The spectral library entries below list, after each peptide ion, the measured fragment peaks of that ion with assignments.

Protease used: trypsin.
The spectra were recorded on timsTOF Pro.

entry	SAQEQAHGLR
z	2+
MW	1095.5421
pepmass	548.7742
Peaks
287.132:3 <b3>
332.678:2 <y6-NH3^2>
345.224:10 <y3>
369.130:6
377.136:2
416.176:6 <b4>
426.143:2
433.216:2
460.739:6 <y8-H2O^2>
482.280:21 <y4>
496.757:2
509.189:2
539.768:4 <precursor-H2O^2>
544.232:3 <b5>
553.316:34 <y5>
597.259:4 <b6-H2O>
615.275:5 <b6>
657.315:2
663.230:2
663.363:4
664.350:7 <y6-NH3>
681.375:42 <y6>
724.329:2 <a7>
752.317:5 <b7>
775.376:2
792.409:3 <y7-H2O>
793.392:12 <y7-NH3>
810.416:66 <y7>
821.383:4
894.436:2
903.461:12
904.425:3 <b9-H2O>
921.443:41 <y8-NH3>
923.445:5
931.414:2
938.471:40 <y8>
957.446:3
1009.519:5 <y9>
1079.524:23
1096.544:100 <precursor>
Reliability: almost certain

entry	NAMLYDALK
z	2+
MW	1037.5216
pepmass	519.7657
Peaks
230.075:4
300.101:4 <b3-NH3>
317.127:6 <b3>
331.233:10 <y3>
350.140:5
392.175:9
435.223:9
446.258:13 <y4>
450.246:8
463.213:13 <int LYDA>
480.230:6
503.242:4
576.300:5
591.278:4
594.259:5
597.314:19
609.320:71 <y5>
631.321:4
642.345:4
654.328:5
674.238:4
679.343:7
690.308:9
698.356:49
709.344:4
722.405:90 <y6>
811.447:26
821.467:8
837.386:4
853.445:100 <y7>
863.423:3
893.516:4
907.458:3 <y8-NH3>
924.479:17 <y8>
934.462:23
937.465:8
962.467:8
995.603:4
1023.490:4
1040.456:16
Reliability: almost certain

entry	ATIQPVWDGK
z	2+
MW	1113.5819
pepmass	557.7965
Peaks
268.162:3 <b3-H2O>
319.161:6 <y3>
343.156:3
353.182:2
373.135:3
382.195:3
396.221:5 <b4-H2O>
410.236:2
444.571:4
459.254:3
488.245:3
494.239:2
498.232:7 <int PVWD>
505.238:15 <y4>
552.952:3
670.349:3
683.340:5 <y6-H2O>
685.386:2
701.356:100 <y6>
703.363:3
705.829:3
748.352:3
756.342:3
787.441:3
811.403:15 <y7-H2O>
812.389:39 <y7-NH3>
829.410:8 <y7>
858.469:6
942.499:12 <y8>
945.441:3
1086.516:5
1118.434:2
1148.634:4
1165.598:3
1182.493:3
1234.643:6
1235.646:6
1313.692:3
1331.692:31
1399.348:3
Reliability: almost certain

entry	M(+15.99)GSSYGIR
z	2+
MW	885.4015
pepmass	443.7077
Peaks
258.143:4
345.220:5 <y3>
355.266:3
386.165:3
399.158:4
403.210:3
414.231:4
457.241:3
508.286:10 <y4>
513.315:14
530.261:4
544.315:3
556.290:4
566.264:3
595.317:19 <y5>
604.289:4
610.288:5
627.314:29
628.331:4
632.321:4
643.299:6
645.327:21
661.312:100
664.345:4 <y6-H2O>
671.334:3
682.347:18 <y6>
689.345:12
693.372:6
704.353:7
715.320:3
721.365:4 <y7-H2O>
731.343:6
739.371:25 <y7>
749.353:35
773.393:6
774.397:48
784.367:3
822.402:6
915.462:6
949.486:3
Reliability: almost certain

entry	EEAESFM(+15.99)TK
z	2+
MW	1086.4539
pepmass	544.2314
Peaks
241.079:4 <b2-H2O>
248.163:5 <y2>
312.121:9 <b3-H2O>
331.197:5 <y3-CH4SO>
395.190:13 <y3>
423.159:4
441.153:5 <b4-H2O>
478.262:7 <y4-CH4SO>
492.186:6
500.180:5
522.207:6
524.259:5 <y4-H2O>
526.734:6
542.269:23 <y4>
565.295:26 <y5-CH4SO>
611.282:5 <y5-H2O>
629.290:100 <y5>
649.250:4
653.316:4
676.326:5
694.338:13 <y6-CH4SO>
724.321:4
725.324:9
740.328:14 <y6-H2O>
758.337:46 <y6>
760.332:7
765.375:27 <y7-CH4SO>
786.382:4
811.351:7 <y7-H2O>
829.370:79 <y7>
832.381:8
839.344:6
853.368:14
854.361:28
863.315:4
873.390:7
899.444:5
958.424:9 <y8>
1085.537:4
1087.546:28
Reliability: almost certain